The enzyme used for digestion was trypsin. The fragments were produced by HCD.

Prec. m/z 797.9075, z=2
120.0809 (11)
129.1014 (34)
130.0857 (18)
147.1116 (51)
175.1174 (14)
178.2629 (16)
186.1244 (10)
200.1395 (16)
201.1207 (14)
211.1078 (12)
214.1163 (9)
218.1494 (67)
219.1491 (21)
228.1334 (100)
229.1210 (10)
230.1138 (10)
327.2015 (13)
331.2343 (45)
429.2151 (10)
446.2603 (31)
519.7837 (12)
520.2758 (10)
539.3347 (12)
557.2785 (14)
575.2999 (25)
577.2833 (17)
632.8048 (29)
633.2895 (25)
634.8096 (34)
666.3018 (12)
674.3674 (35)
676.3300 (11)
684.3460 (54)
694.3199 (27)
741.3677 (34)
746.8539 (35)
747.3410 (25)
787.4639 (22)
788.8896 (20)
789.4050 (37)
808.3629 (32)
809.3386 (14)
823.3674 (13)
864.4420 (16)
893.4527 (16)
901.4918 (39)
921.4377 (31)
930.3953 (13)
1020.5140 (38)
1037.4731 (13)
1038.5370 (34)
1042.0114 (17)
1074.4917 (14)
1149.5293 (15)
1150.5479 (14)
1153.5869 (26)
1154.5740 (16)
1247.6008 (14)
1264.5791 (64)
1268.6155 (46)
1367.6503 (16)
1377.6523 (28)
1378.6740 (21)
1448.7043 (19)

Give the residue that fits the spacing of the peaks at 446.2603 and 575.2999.
The observed gap, 129.0396, agrees with the residue mass of glutamate (E), 129.0426.

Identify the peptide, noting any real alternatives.
1) LNVDDHNLVEDLAK, firm

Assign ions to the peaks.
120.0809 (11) unassigned
129.1014 (34) y1-H2O
130.0857 (18) y1-NH3
147.1116 (51) y1
175.1174 (14) unassigned
178.2629 (16) unassigned
186.1244 (10) unassigned
200.1395 (16) a2
201.1207 (14) y2-NH3
211.1078 (12) b2-NH3
214.1163 (9) unassigned
218.1494 (67) y2
219.1491 (21) unassigned
228.1334 (100) b2
229.1210 (10) unassigned
230.1138 (10) unassigned
327.2015 (13) b3
331.2343 (45) y3
429.2151 (10) unassigned
446.2603 (31) y4
519.7837 (12) y9²⁺
520.2758 (10) unassigned
539.3347 (12) unassigned
557.2785 (14) unassigned
575.2999 (25) y5
577.2833 (17) unassigned
632.8048 (29) b11²⁺
633.2895 (25) unassigned
634.8096 (34) y11²⁺
666.3018 (12) unassigned
674.3674 (35) y6
676.3300 (11) unassigned
684.3460 (54) y12²⁺
694.3199 (27) b6
741.3677 (34) y13²⁺
746.8539 (35) unassigned
747.3410 (25) unassigned
787.4639 (22) y7
788.8896 (20) precursor-H2O²⁺
789.4050 (37) precursor-NH3²⁺
808.3629 (32) b7
809.3386 (14) unassigned
823.3674 (13) unassigned
864.4420 (16) unassigned
893.4527 (16) a8
901.4918 (39) y8
921.4377 (31) b8
930.3953 (13) unassigned
1020.5140 (38) b9
1037.4731 (13) unassigned
1038.5370 (34) unassigned
1042.0114 (17) unassigned
1074.4917 (14) unassigned
1149.5293 (15) unassigned
1150.5479 (14) unassigned
1153.5869 (26) y10
1154.5740 (16) unassigned
1247.6008 (14) unassigned
1264.5791 (64) b11
1268.6155 (46) y11
1367.6503 (16) unassigned
1377.6523 (28) b12
1378.6740 (21) unassigned
1448.7043 (19) b13

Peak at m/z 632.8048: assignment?
m/z 632.8048 corresponds to b11²⁺, i.e. the first 11 residues (LNVDDHNLVED), charge 2+.